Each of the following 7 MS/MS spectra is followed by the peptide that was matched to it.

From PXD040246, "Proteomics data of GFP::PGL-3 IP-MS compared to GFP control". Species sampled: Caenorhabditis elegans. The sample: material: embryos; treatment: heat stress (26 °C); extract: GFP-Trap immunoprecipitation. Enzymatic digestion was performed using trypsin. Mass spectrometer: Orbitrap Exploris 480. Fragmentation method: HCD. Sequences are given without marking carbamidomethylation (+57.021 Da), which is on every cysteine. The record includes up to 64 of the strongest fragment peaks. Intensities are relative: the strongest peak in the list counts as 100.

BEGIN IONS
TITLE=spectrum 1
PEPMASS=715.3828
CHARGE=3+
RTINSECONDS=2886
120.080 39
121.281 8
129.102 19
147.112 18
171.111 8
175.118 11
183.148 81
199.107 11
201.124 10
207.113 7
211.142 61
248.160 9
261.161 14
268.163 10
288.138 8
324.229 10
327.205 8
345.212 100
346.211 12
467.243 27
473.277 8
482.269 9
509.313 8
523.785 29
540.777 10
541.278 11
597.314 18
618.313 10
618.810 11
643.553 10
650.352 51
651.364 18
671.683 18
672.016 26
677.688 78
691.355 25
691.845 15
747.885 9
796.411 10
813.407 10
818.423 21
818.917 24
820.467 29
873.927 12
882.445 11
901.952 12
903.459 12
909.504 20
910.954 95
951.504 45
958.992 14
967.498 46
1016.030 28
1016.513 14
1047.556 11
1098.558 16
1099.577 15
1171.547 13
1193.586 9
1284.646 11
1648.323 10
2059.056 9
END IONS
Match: LPLGQATIDHFMGLPAHPTK
Confidence in the match: very high
Monoisotopic mass: 2143.1248 Da
Explained intensity: 77%
Taxon: Caenorhabditis elegans
Neutral mass: 2143.127 Da
Order not fixed by the main ion series: A6-D9
Labelled peaks:
345.212 y3
910.954 y17^2
183.148 a2
677.688 y19^3
211.142 b2
650.352 y6
967.498 y18^2
951.504 y9
120.080 imm. F
820.467 y8
523.785 b10^2
1016.030 y19^2
467.243 y9-18^2
691.355 b13^2
818.423 y15^2
909.504 b9
129.102 y1-18
147.112 y1
597.314 b11^2
1098.558 y10
958.992 y18-17^2
873.927 y16-17^2
901.952 y17-18^2
882.445 y16^2
541.278 y10-17^2
199.107 int(PT)
618.810 y11^2 13C
268.163 int(PLG)
540.777 y10-18^2
796.411 b15^2
324.229 b3
618.313 y11^2
248.160 y2
482.269 y4
747.885 b14^2
509.313 b5
171.111 int(LG)
327.205 y3-18

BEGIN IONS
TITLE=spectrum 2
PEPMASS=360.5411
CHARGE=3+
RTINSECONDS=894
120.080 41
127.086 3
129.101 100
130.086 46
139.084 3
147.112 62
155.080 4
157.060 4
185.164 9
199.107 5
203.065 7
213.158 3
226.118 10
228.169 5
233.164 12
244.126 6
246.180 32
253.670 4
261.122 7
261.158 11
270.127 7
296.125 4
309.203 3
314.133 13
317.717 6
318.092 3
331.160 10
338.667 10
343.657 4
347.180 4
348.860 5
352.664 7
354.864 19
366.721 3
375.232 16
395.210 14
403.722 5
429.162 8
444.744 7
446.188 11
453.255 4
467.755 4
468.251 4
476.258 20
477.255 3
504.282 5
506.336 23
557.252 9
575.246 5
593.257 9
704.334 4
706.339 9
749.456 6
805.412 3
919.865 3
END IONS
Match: KSDDKFLVK
Confidence in the match: very high
Monoisotopic mass: 1078.6023 Da
Explained intensity: 79%
Neutral mass: 1078.601 Da
Order not fixed by the main ion series: S2-D3, F6-L7
Labelled peaks:
129.101 y1-18
147.112 y1
130.086 y1-17
120.080 imm. F
246.180 y2
506.336 y4
476.258 y8^2
354.864 prec-17^3
375.232 y6^2
314.133 b3-17
233.164 int(FL-28)
261.158 int(FL)
446.188 b4
331.160 b3
185.164 int(LV-28)
557.252 b5-17
429.162 b4-17
203.065 int(SD)
352.664 b6-17^2
749.456 y6
244.126 int(DK)
317.717 y5^2
199.107 b2-17
504.282 int(DKFL)
228.169 y2-18
704.334 b6-17
253.670 y4^2
467.755 y8-17^2
309.203 y5-17^2
318.092 int(SDD)
366.721 y6-17^2
213.158 int(LV)

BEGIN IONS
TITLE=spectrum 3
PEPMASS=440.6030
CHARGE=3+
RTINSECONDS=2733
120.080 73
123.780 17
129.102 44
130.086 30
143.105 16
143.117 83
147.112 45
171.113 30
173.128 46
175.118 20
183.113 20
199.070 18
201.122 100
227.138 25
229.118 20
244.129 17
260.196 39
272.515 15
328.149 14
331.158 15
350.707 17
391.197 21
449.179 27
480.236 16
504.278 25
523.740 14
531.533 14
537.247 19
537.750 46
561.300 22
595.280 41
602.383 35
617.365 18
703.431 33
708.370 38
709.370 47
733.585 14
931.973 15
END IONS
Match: KDFILTSAAILK
Confidence in the match: very high
Monoisotopic mass: 1318.7860 Da
Explained intensity: 36%
Taxon: Caenorhabditis elegans
Neutral mass: 1318.787 Da
Order not fixed by the main ion series: K1-D2, S7-I10
Labelled peaks:
120.080 imm. F
147.112 y1
129.102 y1-18
260.196 y2
602.383 y6
703.431 y7
130.086 y1-17
504.278 b4
391.197 b3
617.365 b5
244.129 b2
350.707 b6-18^2
331.158 int(TSAA)

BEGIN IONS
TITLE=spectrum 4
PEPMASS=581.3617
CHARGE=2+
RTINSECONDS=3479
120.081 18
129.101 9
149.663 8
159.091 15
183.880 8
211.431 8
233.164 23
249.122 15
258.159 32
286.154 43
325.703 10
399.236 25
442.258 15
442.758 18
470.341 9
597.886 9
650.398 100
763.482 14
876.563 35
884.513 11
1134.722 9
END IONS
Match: WVLIPPIAPR
Confidence in the match: high
Monoisotopic mass: 1160.7070 Da
Explained intensity: 63%
Taxon: Caenorhabditis elegans
Neutral mass: 1160.709 Da
Order not fixed by the main ion series: W1-V2, P5-R10
Labelled peaks:
650.398 y6
286.154 b2
876.563 y8
258.159 a2
399.236 b3
159.091 imm. W
763.482 y7
325.703 y6^2

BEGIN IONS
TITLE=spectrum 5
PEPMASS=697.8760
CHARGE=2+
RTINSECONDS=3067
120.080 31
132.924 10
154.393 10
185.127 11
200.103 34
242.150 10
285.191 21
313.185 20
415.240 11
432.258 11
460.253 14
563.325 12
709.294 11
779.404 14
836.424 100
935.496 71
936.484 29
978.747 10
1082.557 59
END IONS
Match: AGALFVGSEGAIFR
Confidence in the match: high
Monoisotopic mass: 1393.7354 Da
Explained intensity: 83%
Taxon: Caenorhabditis elegans
Neutral mass: 1393.737 Da
Order not fixed by the main ion series: A1-A3, S8-E9, G10-R14
Labelled peaks:
836.424 y8
935.496 y9
1082.557 y10
200.103 b3
120.080 imm. F
285.191 a4
313.185 b4
460.253 b5
779.404 y7
563.325 y5
432.258 a5
185.127 int(AL)
242.150 int(GAL)

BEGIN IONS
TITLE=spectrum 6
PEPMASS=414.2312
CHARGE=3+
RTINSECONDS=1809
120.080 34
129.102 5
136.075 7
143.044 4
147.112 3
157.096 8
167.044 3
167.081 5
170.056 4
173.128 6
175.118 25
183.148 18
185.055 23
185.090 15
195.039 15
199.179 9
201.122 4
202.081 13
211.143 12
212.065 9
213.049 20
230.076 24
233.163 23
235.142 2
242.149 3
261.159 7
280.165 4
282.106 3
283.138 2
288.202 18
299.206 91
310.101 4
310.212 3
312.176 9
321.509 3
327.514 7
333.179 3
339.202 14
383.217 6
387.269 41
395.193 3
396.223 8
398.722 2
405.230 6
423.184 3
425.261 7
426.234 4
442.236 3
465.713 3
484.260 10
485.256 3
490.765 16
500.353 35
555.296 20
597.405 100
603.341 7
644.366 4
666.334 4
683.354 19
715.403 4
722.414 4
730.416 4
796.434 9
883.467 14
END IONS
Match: IFPSIQATAHR
Confidence in the match: very high
Monoisotopic mass: 1239.6724 Da
Explained intensity: 27%
Taxon: Caenorhabditis elegans
Neutral mass: 1239.672 Da
Order not fixed by the main ion series: I1-F2
Labelled peaks:
120.080 imm. F
175.118 y1
233.163 a2
555.296 y5
683.354 y6
490.765 y9^2
883.467 y8
484.260 y4
312.176 y2
796.434 y7
327.514 y9^3
261.159 b2
383.217 y3
426.234 int(PSIQ)
666.334 y6-17
333.179 y6-18^2
442.236 y8^2
398.722 y7^2

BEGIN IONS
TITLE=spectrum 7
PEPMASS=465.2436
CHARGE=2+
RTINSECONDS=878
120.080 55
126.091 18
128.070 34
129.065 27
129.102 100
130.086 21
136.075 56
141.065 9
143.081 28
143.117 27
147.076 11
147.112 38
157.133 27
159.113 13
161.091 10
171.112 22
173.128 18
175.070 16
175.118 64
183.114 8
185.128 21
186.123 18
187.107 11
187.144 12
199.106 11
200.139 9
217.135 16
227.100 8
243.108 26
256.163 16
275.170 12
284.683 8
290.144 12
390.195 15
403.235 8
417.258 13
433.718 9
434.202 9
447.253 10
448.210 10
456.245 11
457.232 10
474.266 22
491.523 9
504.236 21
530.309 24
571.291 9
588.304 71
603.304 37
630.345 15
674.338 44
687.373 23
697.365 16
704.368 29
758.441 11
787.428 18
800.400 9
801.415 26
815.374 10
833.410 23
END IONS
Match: GANVNAIDR
Confidence in the match: very high
Monoisotopic mass: 928.4726 Da
Explained intensity: 22%
Taxon: Caenorhabditis elegans
Neutral mass: 928.473 Da
Order not fixed by the main ion series: G1-A2
Labelled peaks:
588.304 y5
175.118 y1
129.065 b2
801.415 y7
243.108 b3
687.373 y6
474.266 y4
290.144 y2
457.232 y4-17
403.235 y3